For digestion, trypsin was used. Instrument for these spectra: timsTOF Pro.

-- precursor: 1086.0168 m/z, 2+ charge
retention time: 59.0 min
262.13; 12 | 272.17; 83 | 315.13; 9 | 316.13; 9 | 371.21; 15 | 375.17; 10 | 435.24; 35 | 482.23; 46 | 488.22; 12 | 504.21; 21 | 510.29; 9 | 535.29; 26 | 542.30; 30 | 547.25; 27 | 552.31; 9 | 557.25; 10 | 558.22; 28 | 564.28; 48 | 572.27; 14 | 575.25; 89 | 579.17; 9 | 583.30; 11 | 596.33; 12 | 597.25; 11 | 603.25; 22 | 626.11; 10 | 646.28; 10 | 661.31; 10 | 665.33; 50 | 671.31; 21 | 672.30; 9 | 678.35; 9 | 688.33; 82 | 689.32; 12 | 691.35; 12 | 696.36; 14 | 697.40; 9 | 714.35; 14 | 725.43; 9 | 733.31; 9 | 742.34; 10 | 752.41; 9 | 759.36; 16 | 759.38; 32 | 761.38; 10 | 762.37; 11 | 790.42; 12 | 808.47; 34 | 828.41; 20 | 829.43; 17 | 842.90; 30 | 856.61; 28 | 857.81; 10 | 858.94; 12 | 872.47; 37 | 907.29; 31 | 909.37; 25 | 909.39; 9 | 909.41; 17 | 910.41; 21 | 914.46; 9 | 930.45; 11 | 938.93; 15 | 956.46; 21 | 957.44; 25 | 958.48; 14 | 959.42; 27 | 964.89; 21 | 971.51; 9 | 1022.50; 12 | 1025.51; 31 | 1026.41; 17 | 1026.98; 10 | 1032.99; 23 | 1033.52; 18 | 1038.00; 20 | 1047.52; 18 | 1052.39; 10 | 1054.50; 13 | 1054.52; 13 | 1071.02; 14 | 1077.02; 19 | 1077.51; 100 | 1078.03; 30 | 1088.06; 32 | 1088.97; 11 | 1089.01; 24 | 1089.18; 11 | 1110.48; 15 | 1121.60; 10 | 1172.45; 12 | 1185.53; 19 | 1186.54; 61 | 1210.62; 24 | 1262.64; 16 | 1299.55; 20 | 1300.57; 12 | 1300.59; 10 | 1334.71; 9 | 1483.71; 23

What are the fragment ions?
y_2: 272.17
y_3: 435.24
y_4: 564.28
y_5: 665.33
y_7: 909.39
y_8: 1022.50
y_9: 1185.53
b_4: 488.22
b_7: 759.38
b_8: 872.47
b_11: 1262.64
y_4-NH3: 547.25
b_7-NH3: 742.34
precursor-H2O^2: 1077.02
precursor-NH3^2: 1077.51

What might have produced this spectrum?
LMNEAISINYIDETEYPR, high, 99%

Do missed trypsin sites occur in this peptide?
Count: 0.

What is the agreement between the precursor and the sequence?
The deviation from the calculated m/z of 1086.0199 is -2.8 ppm.

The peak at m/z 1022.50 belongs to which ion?
m/z 1022.50 is due to y_8, that is, the last 8 residues (IDETEYPR), charge 1+.